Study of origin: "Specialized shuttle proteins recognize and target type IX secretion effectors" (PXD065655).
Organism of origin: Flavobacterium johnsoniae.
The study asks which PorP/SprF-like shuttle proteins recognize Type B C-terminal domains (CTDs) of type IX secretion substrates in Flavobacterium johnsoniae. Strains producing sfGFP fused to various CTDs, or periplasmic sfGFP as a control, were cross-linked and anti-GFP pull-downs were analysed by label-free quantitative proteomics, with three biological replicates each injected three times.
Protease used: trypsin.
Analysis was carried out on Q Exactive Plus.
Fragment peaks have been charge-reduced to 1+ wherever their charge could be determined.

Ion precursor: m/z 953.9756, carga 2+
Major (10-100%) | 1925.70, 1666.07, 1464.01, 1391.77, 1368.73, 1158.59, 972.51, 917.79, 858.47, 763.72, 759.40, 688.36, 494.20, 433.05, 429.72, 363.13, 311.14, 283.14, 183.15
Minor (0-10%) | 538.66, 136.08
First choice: FYGGNPIWNVAEQQGVK (fairly high)
Calculated monoisotopic mass: 1905.9373 Da
Explained intensity: 63%
Bond coverage: 7 of 16
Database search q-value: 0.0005
Protein match: Alkaline phosphatase D (SAMN05444388_10154, A0A1M5FQN9)
Location: 116-132
Protein's organism: Flavobacterium johnsoniae
Measured neutral mass: 1905.937 Da
Residues whose order the peaks leave open: F1-Y2, G3-N5, P6-I7, E12-K17
Interpreted peaks: immonium Y at 136.08; a_2 at 283.14; b_2 at 311.14; y_6 at 688.36; y_7 at 759.40; y_8 at 858.47; y_9 at 972.51; y_10 at 1158.59; y_12 at 1368.73